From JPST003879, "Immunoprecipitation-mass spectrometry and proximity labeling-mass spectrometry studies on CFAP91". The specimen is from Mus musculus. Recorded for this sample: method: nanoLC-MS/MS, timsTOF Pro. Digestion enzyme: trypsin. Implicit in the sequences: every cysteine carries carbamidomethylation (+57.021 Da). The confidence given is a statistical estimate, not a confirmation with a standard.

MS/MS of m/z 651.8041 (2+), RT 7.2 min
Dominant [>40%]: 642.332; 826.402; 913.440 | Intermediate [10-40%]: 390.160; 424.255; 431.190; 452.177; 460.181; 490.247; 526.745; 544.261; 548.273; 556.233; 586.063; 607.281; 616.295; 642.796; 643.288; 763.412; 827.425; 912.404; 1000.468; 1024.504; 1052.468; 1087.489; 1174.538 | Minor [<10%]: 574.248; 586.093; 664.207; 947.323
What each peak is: 390.16 [b5], 424.26 [y4-64], 544.26 [y11^2], 556.23 [b7-18], 574.25 [b7], 607.28 [y13-18^2], 616.30 [y13^2], 642.33 [y6], 642.80 [precursor-18^2], 643.29 [precursor-17^2], 826.40 [y8], 912.40 [b11], 913.44 [y9], 1000.47 [y10], 1087.49 [y11], 1174.54 [y12]
Proposed sequence: AGSSSSPSPGPPM(+15.99)K (possible, 50%) or AGSSSSPSP(+15.99)GPPMK (possible, 40%)
Protein: Nuclear transition protein 2 (Tnp2, P11378)
Position in protein: 47-60
Taxon: Mus musculus